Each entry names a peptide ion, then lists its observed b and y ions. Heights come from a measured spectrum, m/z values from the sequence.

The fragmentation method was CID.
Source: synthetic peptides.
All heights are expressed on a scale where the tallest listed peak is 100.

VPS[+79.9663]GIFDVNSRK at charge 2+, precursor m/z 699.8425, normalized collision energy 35
303.214 [2.0] [y2],
359.696 [3.0] [y6++],
364.127 [3.0] [b3],
390.246 [5.0] [y3],
421.148 [3.0] [b4],
433.230 [2.0] [y7++],
489.772 [7.0] [y8++],
504.289 [13.0] [y4],
518.283 [34.0] [y9++],
534.232 [10.0] [b5],
601.782 [100.0] [y10++],
603.357 [23.0] [y5],
626.790 [10.0] [b11++],
681.301 [78.0] [b6],
718.384 [4.0] [y6],
796.328 [9.0] [b7],
865.453 [16.0] [y7],
895.396 [5.0] [b8],
978.537 [3.0] [y8],
1009.439 [1.0] [b9],
1035.558 [14.0] [y9],
1202.557 [2.0] [y10],
1252.572 [2.0] [b11]

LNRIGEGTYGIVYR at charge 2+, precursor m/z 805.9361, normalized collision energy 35
338.182 [5.3] [y2],
384.235 [13.7] [b3],
421.230 [1.1] [b8++],
436.237 [1.1] [y7++],
437.251 [8.4] [y3],
497.319 [4.2] [b4],
531.272 [2.1] [b10++],
550.335 [2.1] [y4],
554.341 [7.4] [b5],
557.780 [1.1] [y10++],
587.814 [3.2] [b11++],
607.356 [11.6] [y5],
614.322 [1.1] [y11++],
683.383 [70.5] [b6],
692.373 [12.6] [y12++],
740.405 [11.6] [b7],
749.394 [8.4] [y13++],
770.420 [14.7] [y6],
841.453 [5.3] [b8],
871.467 [7.4] [y7],
928.489 [100.0] [y8],
1004.516 [6.3] [b9],
1057.531 [11.6] [y9],
1061.537 [12.6] [b10],
1114.553 [62.1] [y10],
1174.621 [24.2] [b11],
1227.637 [51.6] [y11],
1273.690 [26.3] [b12],
1436.753 [23.2] [b13]

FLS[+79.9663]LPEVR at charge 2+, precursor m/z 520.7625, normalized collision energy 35
175.119 [8.0] [y1],
250.645 [6.0] [y4++],
261.160 [38.0] [b2],
274.187 [15.0] [y2],
390.686 [4.0] [y6++],
403.230 [3.0] [y3],
428.158 [13.0] [b3],
447.228 [6.0] [y7++],
500.283 [100.0] [y4],
541.242 [2.0] [b4],
613.367 [17.0] [y5],
767.338 [7.0] [b6],
780.365 [60.0] [y6],
866.406 [3.0] [b7],
893.449 [2.0] [y7]

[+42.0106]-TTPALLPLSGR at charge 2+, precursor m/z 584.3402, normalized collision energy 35
175.119 [2.0] [y1],
232.140 [1.0] [y2],
319.172 [2.0] [y3],
342.166 [2.0] [b3],
413.203 [11.0] [b4],
413.761 [2.0] [y8++],
462.287 [100.0] [y9++],
512.811 [19.0] [y10++],
526.287 [30.0] [b5],
529.309 [64.0] [y5],
639.371 [53.0] [b6],
642.393 [39.0] [y6],
755.477 [8.0] [y7],
826.515 [2.0] [y8],
849.508 [1.0] [b8],
923.567 [7.0] [y9],
936.540 [1.0] [b9],
993.562 [3.0] [b10]

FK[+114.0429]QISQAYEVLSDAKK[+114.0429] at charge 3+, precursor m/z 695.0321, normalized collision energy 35
261.156 [8.0] [y1],
331.677 [1.0] [y5++],
388.219 [3.0] [y6++],
389.251 [8.0] [y2],
390.214 [10.0] [b2],
423.727 [2.0] [b6++],
437.753 [4.0] [y7++],
459.246 [4.0] [b7++],
460.288 [30.0] [y3],
502.275 [4.0] [y8++],
518.272 [7.0] [b3],
540.777 [7.0] [b8++],
575.315 [41.0] [y4],
583.806 [9.0] [y9++],
605.299 [39.0] [b9++],
619.325 [6.0] [y10++],
631.356 [15.0] [b4],
654.833 [35.0] [b10++],
662.347 [100.0] [y5],
683.354 [15.0] [y11++],
711.375 [17.0] [b11++],
718.388 [7.0] [b5],
726.870 [6.0] [y12++],
754.891 [8.0] [b12++],
775.431 [55.0] [y6],
783.412 [6.0] [y13++],
812.404 [12.0] [b13++],
846.447 [6.0] [b6],
847.441 [17.0] [y14++],
847.923 [10.0] [b14++],
874.499 [18.0] [y7],
911.970 [11.0] [b15++],
917.484 [13.0] [b7],
968.510 [3.0] [y15++],
1003.542 [9.0] [y8],
1080.547 [8.0] [b8],
1166.605 [2.0] [y9],
1209.590 [9.0] [b9],
1308.658 [5.0] [b10]

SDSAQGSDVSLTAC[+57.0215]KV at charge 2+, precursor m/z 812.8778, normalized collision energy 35
246.181 [5.0] [y2],
290.098 [5.0] [b3],
361.135 [9.0] [b4],
406.212 [38.0] [y3],
439.244 [1.0] [y8++],
477.249 [41.0] [y4],
489.194 [23.0] [b5],
496.758 [5.0] [y9++],
540.274 [3.0] [y10++],
546.215 [4.0] [b6],
568.784 [4.0] [y11++],
578.297 [100.0] [y5],
633.247 [29.0] [b7],
668.332 [20.0] [y13++],
691.381 [49.0] [y6],
711.848 [51.0] [y14++],
748.274 [29.0] [b8],
754.338 [12.0] [b15++],
769.362 [38.0] [y15++],
778.413 [98.0] [y7],
847.343 [31.0] [b9],
877.481 [35.0] [y8],
934.375 [15.0] [b10],
992.508 [25.0] [y9],
1047.459 [39.0] [b11],
1079.540 [21.0] [y10],
1136.562 [75.0] [y11],
1148.507 [30.0] [b12],
1219.544 [20.0] [b13],
1264.620 [19.0] [y12],
1379.574 [14.0] [b14]

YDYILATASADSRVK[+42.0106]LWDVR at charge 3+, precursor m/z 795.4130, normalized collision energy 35
274.187 [6.0] [y2],
279.098 [6.0] [b2],
288.150 [2.0] [y4++],
344.692 [2.0] [y5++],
389.214 [2.0] [y3],
429.745 [4.0] [y6++],
442.161 [23.0] [b3],
479.279 [2.0] [y7++],
555.245 [16.0] [b4],
557.330 [8.0] [y8++],
575.294 [8.0] [y4],
600.846 [8.0] [y9++],
658.359 [25.0] [y10++],
668.329 [19.0] [b5],
688.378 [22.0] [y5],
693.878 [16.0] [y11++],
714.344 [49.0] [b13++],
737.394 [36.0] [y12++],
739.366 [43.0] [b6],
763.878 [52.0] [b14++],
772.913 [20.0] [y13++],
823.436 [65.0] [y14++],
840.414 [17.0] [b7],
848.931 [23.0] [b15++],
858.483 [63.0] [y6],
905.473 [13.0] [b16++],
911.451 [10.0] [b8],
915.497 [100.0] [y16++],
957.552 [23.0] [y7],
972.039 [28.0] [y17++],
998.483 [46.0] [b9],
1053.571 [40.0] [y18++],
1056.026 [8.0] [b18++],
1069.520 [9.0] [b10],
1105.560 [12.0] [b19++],
1111.084 [3.0] [y19++],
1113.653 [6.0] [y8],
1184.547 [3.0] [b11],
1200.685 [5.0] [y9],
1315.712 [7.0] [y10],
1386.749 [1.0] [y11],
1427.680 [2.0] [b13],
1526.749 [1.0] [b14]

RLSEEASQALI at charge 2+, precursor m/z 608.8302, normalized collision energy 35
245.186 [3.0] [y2],
316.223 [1.0] [y3],
451.222 [2.0] [b8++],
486.741 [51.0] [b9++],
531.314 [2.0] [y5],
543.283 [100.0] [b10++],
686.347 [3.0] [b6],
773.379 [1.0] [b7],
901.437 [4.0] [b8],
972.474 [20.0] [b9],
1085.559 [3.0] [b10]

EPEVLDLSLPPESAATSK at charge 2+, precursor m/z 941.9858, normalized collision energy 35
790.394 [2.0] [y8],
796.409 [5.0] [b7],
883.441 [4.0] [b8],
887.447 [100.0] [y9],
996.525 [16.0] [b9],
1000.531 [11.0] [y10],
1087.563 [14.0] [y11],
1200.647 [5.0] [y12],
1315.674 [6.0] [y13],
1428.758 [3.0] [y14]

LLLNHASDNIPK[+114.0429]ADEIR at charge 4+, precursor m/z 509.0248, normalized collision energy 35
227.175 [6.0] [b2],
288.203 [2.0] [y2],
340.259 [2.0] [b3],
417.246 [1.0] [y3],
471.754 [33.0] [y7++],
477.597 [2.0] [b12+++],
481.579 [1.0] [y12+++],
489.754 [8.0] [b9++],
527.266 [2.0] [y13+++],
528.296 [2.0] [y8++],
532.273 [5.0] [y4],
546.296 [4.0] [b10++],
565.280 [6.0] [y14+++],
585.317 [1.0] [y9++],
591.361 [3.0] [b5],
603.310 [100.0] [y5],
640.669 [19.0] [y16+++],
686.347 [2.0] [y11++],
942.500 [3.0] [y7],
978.500 [2.0] [b9]

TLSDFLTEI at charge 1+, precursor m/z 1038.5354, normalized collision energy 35
362.192 [3.1] [y3],
417.198 [3.1] [b4],
475.276 [4.6] [y4],
564.266 [10.8] [b5],
622.345 [4.6] [y5],
677.350 [30.8] [b6],
737.372 [3.1] [y6],
778.398 [29.2] [b7],
824.404 [7.7] [y7],
907.441 [100.0] [b8]

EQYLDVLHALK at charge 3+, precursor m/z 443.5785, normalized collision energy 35
291.192 [2.0] [y5++],
340.726 [22.0] [y6++],
398.240 [61.0] [y7++],
454.782 [38.0] [y8++],
536.313 [100.0] [y9++],
581.377 [1.0] [y5]

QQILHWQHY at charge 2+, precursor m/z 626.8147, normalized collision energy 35
319.140 [21.4] [y2],
536.278 [100.0] [b8++],
633.278 [14.3] [y4],
770.337 [21.4] [y5],
883.421 [14.3] [y6],
996.505 [14.3] [y7]